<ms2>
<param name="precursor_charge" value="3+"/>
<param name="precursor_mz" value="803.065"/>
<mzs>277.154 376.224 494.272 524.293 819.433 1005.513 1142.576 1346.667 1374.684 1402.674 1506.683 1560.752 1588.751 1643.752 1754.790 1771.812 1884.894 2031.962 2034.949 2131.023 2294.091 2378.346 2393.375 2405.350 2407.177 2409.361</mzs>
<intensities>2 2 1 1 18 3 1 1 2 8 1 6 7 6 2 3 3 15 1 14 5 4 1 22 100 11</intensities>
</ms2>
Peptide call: LYVFLQHC[Carbamidomethyl]FGHWPLDATFR
How sure: 99%
Mods: carbamidomethylation on C8; Matched intensity: 83%; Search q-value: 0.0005; Organism: Mus musculus; Order taken from the database: F9-G10, P13-D15, A16-R19
Identified fragments: b2 = 277.15, b3 = 376.22, y4 = 494.27, y7 = 819.43, y8 = 1005.51, y9 = 1142.58, y11 = 1346.67, a11 = 1374.68, b11 = 1402.67, y12 = 1506.68, a12 = 1560.75, b12 = 1588.75, y13 = 1643.75, y14-NH3 = 1754.79, y14 = 1771.81, y15 = 1884.89, y16 = 2031.96, y17 = 2131.02, y18 = 2294.09, p = 2407.18

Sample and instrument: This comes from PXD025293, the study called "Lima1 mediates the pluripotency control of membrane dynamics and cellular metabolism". The sample was prepared from Mus musculus. Conditions of this sample: treatment: proximity-dependent biotinylation of Lima1 interactors; extract: anti-biotin antibody enrichment of biotinylated peptides. The enzyme used for digestion was trypsin. For these measurements the instrument was timsTOF Pro. Fragments with a clear isotope pattern were recalculated as singly charged ions.